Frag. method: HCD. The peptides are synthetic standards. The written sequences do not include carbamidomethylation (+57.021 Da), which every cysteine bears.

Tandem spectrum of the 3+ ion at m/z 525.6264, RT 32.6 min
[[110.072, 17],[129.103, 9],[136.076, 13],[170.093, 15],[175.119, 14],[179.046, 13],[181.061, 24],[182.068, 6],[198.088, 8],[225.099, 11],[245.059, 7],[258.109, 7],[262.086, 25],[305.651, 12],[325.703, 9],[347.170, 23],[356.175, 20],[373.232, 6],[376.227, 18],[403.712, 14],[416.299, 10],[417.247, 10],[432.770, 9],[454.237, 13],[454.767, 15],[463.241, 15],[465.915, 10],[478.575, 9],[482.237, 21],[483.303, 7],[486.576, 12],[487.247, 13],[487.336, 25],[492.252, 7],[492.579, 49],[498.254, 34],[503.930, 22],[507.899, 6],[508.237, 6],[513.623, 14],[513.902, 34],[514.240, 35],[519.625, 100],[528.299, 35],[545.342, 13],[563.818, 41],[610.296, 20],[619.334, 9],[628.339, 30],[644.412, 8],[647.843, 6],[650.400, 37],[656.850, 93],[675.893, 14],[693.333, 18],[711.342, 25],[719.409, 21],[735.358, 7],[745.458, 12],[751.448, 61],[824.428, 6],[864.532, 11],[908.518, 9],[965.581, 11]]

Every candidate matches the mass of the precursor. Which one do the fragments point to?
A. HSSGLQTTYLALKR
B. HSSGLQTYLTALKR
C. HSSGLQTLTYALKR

HSSGLQTLTYALKR, listed as C.

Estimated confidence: almost certain
Explained peaks: prec-H2O+++ at 519.625 | y6 at 751.448 | y5 at 650.400 | b7 at 711.342 | y4 at 487.336 | b7-H2O++ at 347.170 | b5 at 482.237 | y13++ at 719.409 | b6 at 610.296 | b7++ at 356.175 | y6++ at 376.227 | b7-H2O at 693.333 | immonium H at 110.072 | b9++ at 463.241 | y12++ at 675.893 | b8-H2O++ at 403.712 | y1 at 175.119 | immonium Y at 136.076 | b9-H2O++ at 454.237 | b6++ at 305.651 | b2 at 225.099 | y7 at 864.532 | y8 at 965.581 | y3 at 416.299 | y5++ at 325.703 | y7++ at 432.770 | b8 at 824.428